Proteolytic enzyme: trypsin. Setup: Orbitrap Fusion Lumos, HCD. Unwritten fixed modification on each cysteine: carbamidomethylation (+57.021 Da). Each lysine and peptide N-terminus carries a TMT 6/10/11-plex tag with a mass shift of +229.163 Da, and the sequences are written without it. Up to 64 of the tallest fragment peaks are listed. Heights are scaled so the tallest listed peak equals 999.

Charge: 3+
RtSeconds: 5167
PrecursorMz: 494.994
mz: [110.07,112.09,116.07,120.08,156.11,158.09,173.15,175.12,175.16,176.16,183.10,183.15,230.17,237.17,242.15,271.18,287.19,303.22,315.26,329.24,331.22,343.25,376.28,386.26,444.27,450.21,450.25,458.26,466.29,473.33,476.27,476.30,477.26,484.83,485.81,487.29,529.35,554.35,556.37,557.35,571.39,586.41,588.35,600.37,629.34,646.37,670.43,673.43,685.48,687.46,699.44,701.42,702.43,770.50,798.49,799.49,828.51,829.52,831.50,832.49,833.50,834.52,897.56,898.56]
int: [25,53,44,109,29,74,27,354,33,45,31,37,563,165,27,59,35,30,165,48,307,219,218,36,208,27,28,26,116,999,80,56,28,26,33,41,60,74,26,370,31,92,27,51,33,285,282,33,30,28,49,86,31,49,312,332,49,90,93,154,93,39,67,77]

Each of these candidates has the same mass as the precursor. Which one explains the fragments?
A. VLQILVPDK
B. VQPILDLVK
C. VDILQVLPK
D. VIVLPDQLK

The answer is C. b and y ions with a match: 3 for A, 3 for B, 11 for C and 3 for D.

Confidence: 99%
Matched peaks: 230.17 is tag ion | 237.17 is y2^2+ | 242.15 is LQ internal | 329.24 is b1 | 376.28 is y1 | 444.27 is b2 | 473.33 is y2 | 529.35 is a3 | 557.35 is b3 | 586.41 is y3 | 670.43 is b4 | 685.48 is y4 | 770.50 is a5 | 798.49 is b5 | 897.56 is b6 | 898.56 is b6 iso1